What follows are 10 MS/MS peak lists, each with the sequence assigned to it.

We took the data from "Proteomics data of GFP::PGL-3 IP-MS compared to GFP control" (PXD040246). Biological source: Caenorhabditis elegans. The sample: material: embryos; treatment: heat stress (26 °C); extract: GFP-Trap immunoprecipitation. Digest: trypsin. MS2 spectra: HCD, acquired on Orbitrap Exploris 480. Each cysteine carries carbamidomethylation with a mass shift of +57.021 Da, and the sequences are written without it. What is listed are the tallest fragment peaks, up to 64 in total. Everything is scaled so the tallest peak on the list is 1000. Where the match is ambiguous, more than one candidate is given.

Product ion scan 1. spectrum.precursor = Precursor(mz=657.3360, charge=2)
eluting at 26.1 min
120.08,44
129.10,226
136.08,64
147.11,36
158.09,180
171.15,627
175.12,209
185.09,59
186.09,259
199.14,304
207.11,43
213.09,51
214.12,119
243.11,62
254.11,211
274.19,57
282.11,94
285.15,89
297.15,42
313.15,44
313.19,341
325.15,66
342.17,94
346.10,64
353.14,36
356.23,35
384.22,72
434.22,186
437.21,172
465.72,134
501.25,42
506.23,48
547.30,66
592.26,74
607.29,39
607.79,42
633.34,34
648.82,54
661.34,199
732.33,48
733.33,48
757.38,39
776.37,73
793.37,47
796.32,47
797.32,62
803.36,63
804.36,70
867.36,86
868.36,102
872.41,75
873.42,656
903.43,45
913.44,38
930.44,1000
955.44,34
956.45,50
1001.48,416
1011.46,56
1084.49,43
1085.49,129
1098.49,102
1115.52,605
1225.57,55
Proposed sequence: VVNAGPDNICVR (near certain)
Assignments: y1-NH3 = 158.09, a2 = 171.15, y1 = 175.12, PD-CO internal = 185.09, NA internal = 186.09, b2 = 199.14, PD internal = 213.09, VN internal = 214.12, NAG internal = 243.11, y2 = 274.19, VNA internal = 285.15, b3 = 313.19, VNAG internal = 342.17, a4 = 356.23, b4 = 384.22, y3 = 434.22, y7^2+ = 437.21, y8^2+ = 465.72, y9^2+ = 501.25, y4 = 547.30, y11^2+ = 607.79, precursor-NH3^2+ = 648.82, y5 = 661.34, y6 = 776.37, y7 = 873.42, y8 = 930.44, y9 = 1001.48, y10-NH3 = 1098.49, y10 = 1115.52

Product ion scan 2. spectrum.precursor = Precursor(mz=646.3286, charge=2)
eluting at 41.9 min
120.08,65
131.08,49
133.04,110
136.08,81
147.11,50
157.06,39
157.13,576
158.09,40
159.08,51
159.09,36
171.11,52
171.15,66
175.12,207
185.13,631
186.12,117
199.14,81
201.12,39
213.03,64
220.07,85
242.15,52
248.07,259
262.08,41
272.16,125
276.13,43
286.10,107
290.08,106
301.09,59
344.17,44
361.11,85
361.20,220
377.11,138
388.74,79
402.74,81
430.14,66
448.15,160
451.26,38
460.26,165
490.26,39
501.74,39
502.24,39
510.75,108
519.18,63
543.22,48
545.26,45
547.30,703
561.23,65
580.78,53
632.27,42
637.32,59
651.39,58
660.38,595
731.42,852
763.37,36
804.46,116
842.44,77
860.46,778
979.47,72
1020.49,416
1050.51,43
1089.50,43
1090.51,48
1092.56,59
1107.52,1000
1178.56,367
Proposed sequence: LASCEALSVWR (near certain)
Assignments: AS-CO internal = 131.08, immonium C(cam) = 133.04, a2 = 157.13, y1-NH3 = 158.09, AS internal = 159.08, immonium W = 159.09, y1 = 175.12, b2 = 185.13, LS internal = 201.12, SC-CO internal = 220.07, SC internal = 248.07, CE-CO internal = 262.08, b3 = 272.16, CE internal = 290.08, y2-NH3 = 344.17, CEA internal = 361.11, y2 = 361.20, SCE internal = 377.11, ASCE internal = 448.15, y3 = 460.26, y8-H2O^2+ = 501.74, y8-H2O^2+ isotope = 502.24, y8^2+ = 510.75, b5-H2O = 543.22, y9-H2O^2+ = 545.26, y4 = 547.30, b5 = 561.23, y10-H2O^2+ = 580.78, b6 = 632.27, precursor-H2O^2+ = 637.32, y5 = 660.38, y6 = 731.42, y7-H2O = 842.44, y7 = 860.46, y8 = 1020.49, y9-H2O = 1089.50, y9-H2O isotope = 1090.51, y9 = 1107.52, y10 = 1178.56

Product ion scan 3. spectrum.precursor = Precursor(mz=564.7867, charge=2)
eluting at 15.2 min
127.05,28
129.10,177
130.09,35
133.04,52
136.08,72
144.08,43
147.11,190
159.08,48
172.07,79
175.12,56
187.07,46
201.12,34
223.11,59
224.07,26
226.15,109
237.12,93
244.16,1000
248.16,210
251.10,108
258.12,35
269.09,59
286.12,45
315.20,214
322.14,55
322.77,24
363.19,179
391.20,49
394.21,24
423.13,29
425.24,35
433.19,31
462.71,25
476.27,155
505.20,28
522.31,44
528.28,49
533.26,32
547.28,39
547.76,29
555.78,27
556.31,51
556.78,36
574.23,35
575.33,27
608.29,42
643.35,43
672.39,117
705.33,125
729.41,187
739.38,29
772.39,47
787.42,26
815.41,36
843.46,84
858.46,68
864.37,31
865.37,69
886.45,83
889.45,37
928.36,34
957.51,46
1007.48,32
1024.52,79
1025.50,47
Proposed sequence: NGNNGPVIDTK (near certain)
Assignments: y1-H2O = 129.10, y1-NH3 = 130.09, a2 = 144.08, y1 = 147.11, b2 = 172.07, y2 = 248.16, a3 = 258.12, b3-NH3 = 269.09, b3 = 286.12, y3 = 363.19, PVID internal = 425.24, y4 = 476.27, precursor-H2O^2+ = 555.78, y5 = 575.33, y6 = 672.39, y7 = 729.41, y8 = 843.46, b9-NH3 = 864.37, y9 = 957.51

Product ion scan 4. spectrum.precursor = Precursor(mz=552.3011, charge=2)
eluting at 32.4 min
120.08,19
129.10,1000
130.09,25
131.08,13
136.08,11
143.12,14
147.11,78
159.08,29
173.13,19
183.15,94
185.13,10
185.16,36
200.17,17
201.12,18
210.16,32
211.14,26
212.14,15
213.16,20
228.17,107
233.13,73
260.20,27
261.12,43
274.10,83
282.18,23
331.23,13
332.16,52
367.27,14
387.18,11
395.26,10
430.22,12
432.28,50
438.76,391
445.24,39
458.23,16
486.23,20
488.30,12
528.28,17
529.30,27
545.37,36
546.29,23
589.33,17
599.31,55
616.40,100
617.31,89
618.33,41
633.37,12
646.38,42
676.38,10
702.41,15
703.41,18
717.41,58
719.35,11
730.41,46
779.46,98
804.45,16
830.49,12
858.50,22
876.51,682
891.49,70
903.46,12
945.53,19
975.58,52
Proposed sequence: TGDLATGDIIK (very likely)
Assignments: y1-H2O = 129.10, y1-NH3 = 130.09, a2 = 131.08, y1 = 147.11, b2 = 159.08, y2 = 260.20, b3 = 274.10, b4 = 387.18, b5 = 458.23, y6 = 646.38, y7 = 717.41, y8 = 830.49, y9 = 945.53

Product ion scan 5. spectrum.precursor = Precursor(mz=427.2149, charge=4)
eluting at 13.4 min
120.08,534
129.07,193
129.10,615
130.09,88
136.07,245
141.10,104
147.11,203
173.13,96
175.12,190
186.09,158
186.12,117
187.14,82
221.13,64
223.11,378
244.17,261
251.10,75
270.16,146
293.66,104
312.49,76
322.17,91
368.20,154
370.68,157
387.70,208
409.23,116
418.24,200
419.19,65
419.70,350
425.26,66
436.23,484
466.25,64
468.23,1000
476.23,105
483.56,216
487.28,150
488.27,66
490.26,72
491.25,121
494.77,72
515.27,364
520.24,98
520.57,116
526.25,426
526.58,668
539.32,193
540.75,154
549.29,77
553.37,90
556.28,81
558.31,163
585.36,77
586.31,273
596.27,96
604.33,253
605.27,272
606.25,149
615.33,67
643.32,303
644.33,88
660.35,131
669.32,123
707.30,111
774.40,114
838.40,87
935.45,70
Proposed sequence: RPGGFAGQPPQM(+15.99)HGPR (near certain)
Assignments: immonium F = 120.08, y1 = 175.12, b6^2+ = 293.66, y8^3+ = 312.49, b7^2+ = 322.17, b4 = 368.20, y7-CH4SO^2+ = 387.70, y7^2+ = 419.70, y8-CH4SO^2+ = 436.23, y4 = 466.25, y8^2+ = 468.23, a5 = 487.28, b5 = 515.27, y5-CH4SO = 549.29, a6 = 558.31, b6 = 586.31, a7 = 615.33, b7 = 643.32, y7-CH4SO = 774.40, y7 = 838.40, y8 = 935.45

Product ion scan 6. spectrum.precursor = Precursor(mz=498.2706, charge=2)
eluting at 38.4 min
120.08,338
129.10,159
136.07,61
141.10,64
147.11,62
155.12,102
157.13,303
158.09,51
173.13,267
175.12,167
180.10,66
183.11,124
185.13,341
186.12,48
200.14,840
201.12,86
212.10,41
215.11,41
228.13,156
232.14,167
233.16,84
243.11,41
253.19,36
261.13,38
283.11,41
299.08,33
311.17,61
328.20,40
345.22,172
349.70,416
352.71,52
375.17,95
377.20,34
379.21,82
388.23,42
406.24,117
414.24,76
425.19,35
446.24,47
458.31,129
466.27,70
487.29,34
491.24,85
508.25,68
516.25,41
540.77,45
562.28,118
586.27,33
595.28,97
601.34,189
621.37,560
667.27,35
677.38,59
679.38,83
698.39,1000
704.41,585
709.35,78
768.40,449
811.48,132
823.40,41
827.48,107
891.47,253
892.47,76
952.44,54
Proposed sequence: NIM(+15.99)YLLGR (near certain)
Assignments: immonium Y = 136.07, y1-NH3 = 158.09, y1 = 175.12, a2 = 200.14, y2-NH3 = 215.11, b2 = 228.13, y2 = 232.14, b3-CH4SO = 311.17, y3-NH3 = 328.20, y3 = 345.22, b3 = 375.17, y4 = 458.31, precursor-CH4SO^2+ = 466.27, y5 = 621.37, y6-CH4SO = 704.41, y6 = 768.40

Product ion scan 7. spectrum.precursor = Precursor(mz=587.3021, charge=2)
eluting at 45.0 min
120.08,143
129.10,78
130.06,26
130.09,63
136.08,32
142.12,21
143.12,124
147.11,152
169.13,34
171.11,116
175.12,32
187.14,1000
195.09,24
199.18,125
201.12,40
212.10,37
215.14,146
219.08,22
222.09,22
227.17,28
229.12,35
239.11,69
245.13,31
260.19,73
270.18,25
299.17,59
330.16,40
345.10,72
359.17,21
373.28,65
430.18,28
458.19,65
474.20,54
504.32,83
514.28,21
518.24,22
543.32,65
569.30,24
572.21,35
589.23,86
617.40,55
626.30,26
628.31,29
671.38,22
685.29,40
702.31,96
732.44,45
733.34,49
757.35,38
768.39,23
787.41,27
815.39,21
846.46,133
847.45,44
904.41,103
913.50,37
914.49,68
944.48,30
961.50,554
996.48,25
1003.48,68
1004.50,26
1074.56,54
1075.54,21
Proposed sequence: VAVFENYFGK (near certain)
Assignments: immonium F = 120.08, y1-H2O = 129.10, y1-NH3 = 130.09, immonium Y = 136.08, a2 = 143.12, y1 = 147.11, b2 = 171.11, b3 = 270.18, y5 = 628.31, y6 = 757.35, y7 = 904.41, y8 = 1003.48

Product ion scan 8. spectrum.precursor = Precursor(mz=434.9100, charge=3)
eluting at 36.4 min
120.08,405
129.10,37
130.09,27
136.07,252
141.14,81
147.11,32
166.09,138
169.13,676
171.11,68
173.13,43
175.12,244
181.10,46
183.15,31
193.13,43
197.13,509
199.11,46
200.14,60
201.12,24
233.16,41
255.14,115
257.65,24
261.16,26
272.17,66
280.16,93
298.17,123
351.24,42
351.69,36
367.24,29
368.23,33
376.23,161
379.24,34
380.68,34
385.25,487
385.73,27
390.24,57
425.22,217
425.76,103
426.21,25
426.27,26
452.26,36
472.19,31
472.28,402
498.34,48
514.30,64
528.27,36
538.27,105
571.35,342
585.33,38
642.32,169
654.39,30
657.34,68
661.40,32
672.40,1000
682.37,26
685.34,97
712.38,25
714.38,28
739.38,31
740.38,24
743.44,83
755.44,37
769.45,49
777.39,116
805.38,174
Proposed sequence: ERELNYLPLR (near certain)
Assignments: immonium Y = 136.07, y1 = 175.12, y3^2+ = 193.13, y3-H2O = 367.24, y3-NH3 = 368.23, y3 = 385.25, y4 = 498.34, b4 = 528.27, b5 = 642.32, y5 = 661.40, a6 = 777.39, b6 = 805.38

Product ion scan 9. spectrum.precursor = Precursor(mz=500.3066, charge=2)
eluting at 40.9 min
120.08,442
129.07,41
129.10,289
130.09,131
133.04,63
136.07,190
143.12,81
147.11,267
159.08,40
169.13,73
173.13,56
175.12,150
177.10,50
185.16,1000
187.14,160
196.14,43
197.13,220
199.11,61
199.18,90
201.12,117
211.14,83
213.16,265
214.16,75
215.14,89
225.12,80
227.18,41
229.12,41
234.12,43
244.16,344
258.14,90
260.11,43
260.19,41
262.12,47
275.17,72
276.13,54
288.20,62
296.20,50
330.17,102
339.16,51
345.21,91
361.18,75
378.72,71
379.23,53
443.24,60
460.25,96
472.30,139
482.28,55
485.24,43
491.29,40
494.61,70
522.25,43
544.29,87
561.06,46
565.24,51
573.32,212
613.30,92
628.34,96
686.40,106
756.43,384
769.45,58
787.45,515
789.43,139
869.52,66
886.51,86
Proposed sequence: LVTIDLTPK (near certain)
Assignments: y1-H2O = 129.10, y1-NH3 = 130.09, y1 = 147.11, a2 = 185.16, b2 = 213.16, y2 = 244.16, b3-H2O = 296.20, y3 = 345.21, TIDL internal = 443.24, y5 = 573.32, y6 = 686.40, y7-H2O = 769.45, y7 = 787.45, y8 = 886.51

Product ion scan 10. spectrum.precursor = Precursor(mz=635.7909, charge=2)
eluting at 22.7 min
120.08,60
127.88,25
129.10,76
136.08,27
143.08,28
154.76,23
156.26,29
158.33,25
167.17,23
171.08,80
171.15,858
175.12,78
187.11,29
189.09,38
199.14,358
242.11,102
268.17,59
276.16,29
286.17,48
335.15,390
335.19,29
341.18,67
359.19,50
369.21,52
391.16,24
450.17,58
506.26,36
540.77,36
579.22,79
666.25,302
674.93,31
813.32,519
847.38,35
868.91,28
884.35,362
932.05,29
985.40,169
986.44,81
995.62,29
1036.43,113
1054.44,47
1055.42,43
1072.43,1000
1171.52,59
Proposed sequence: VVSTAFSEDCR (near certain)
Assignments: immonium F = 120.08, ST-H2O internal = 171.08, a2 = 171.15, y1 = 175.12, VS internal = 187.11, ST internal = 189.09, b2 = 199.14, b3-H2O = 268.17, b3 = 286.17, y2 = 335.15, VSTA internal = 359.19, b4-H2O = 369.21, y3 = 450.17, y4 = 579.22, y5 = 666.25, y6 = 813.32, y7 = 884.35, y8 = 985.40, y9 = 1072.43